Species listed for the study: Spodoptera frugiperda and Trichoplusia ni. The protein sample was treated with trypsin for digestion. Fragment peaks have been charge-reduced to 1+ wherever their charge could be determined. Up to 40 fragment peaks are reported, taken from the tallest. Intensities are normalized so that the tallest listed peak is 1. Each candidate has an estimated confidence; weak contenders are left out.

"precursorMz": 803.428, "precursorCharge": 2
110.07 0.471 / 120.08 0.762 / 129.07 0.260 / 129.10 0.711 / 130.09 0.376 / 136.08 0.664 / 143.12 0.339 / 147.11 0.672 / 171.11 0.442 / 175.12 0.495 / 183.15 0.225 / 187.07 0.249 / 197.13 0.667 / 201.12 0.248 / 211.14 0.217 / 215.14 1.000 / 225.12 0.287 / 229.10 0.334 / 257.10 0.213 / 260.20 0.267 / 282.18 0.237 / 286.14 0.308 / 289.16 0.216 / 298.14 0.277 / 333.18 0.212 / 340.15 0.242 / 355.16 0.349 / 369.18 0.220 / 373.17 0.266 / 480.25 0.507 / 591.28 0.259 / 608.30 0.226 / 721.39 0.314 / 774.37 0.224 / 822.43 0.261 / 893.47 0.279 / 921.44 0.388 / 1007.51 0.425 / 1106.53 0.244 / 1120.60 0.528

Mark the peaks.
[(215.14, "internal-TI"), (120.08, "imm F"), (129.10, "y1-H2O"), (147.11, "y1"), (197.13, "internal-TI-H2O"), (1120.60, "y10"), (480.25, "y4"), (171.11, "b2"), (1007.51, "y9"), (130.09, "y1-NH3"), (355.16, "b4-H2O"), (143.12, "a2"), (721.39, "y6"), (286.14, "b3"), (893.47, "y8"), (373.17, "b4"), (822.43, "y7"), (591.28, "y5-NH3"), (187.07, "internal-AD"), (201.12, "internal-SI"), (608.30, "y5"), (333.18, "y3")]

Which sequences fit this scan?
VADSILNATIQFGEK
Estimated confidence: near certain, 99%

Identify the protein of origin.
tRNA (guanosine(18)-2'-O)-methyltransferase TARBP1 (LOC118265605, A0A9R0CZ49, Spodoptera frugiperda), residues 139 to 153 (other genes whose proteins hold it: 1).

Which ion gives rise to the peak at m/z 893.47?
m/z 893.47 is identified as y8, representing the last 8 residues (ATIQFGEK), charge 1+.